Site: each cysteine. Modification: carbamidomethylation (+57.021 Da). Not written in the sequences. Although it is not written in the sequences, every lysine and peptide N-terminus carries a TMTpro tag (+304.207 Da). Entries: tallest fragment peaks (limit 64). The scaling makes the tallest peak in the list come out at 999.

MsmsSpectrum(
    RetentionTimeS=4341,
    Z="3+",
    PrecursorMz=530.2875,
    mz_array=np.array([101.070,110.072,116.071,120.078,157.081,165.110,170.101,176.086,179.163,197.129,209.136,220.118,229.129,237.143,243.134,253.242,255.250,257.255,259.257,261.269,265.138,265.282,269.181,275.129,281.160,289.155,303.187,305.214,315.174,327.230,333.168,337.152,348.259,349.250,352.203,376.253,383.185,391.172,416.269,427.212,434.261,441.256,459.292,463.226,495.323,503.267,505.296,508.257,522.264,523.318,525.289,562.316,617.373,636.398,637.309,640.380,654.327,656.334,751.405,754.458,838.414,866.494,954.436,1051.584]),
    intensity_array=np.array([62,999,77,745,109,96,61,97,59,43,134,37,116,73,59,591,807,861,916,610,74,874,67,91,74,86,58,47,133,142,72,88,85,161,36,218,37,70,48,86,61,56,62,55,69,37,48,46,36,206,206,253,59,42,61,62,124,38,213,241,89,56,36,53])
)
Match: AFLDSPEHVNR [toss-up, 50%]
Neutral mass: 1587.841 Da
Peak labels:
- y4, 525.289
- y5 +E, 654.327
- y7 +SP, 838.414
- b1 +A, 376.253
- b2 +F, 523.318
- b3 +L, 636.398
- y4-NH3, 508.257
- y5-NH3, 637.309
- a1, 348.259
- a2, 495.323
- internal PEHV, 463.226
- Imm-H, 110.072
- Imm-F, 120.078
- tag ion, 305.214

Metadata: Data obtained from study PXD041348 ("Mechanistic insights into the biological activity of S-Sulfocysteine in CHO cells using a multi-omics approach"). Biological source: Cricetulus griseus. Sample conditions: run type: fraction series; strain: CHO-K1 GS; material: cells; extract: tryptic peptides, high pH reversed-phase fraction; fraction: fraction 2. The digesting enzyme was trypsin. Instrument of acquisition: timsTOF Pro.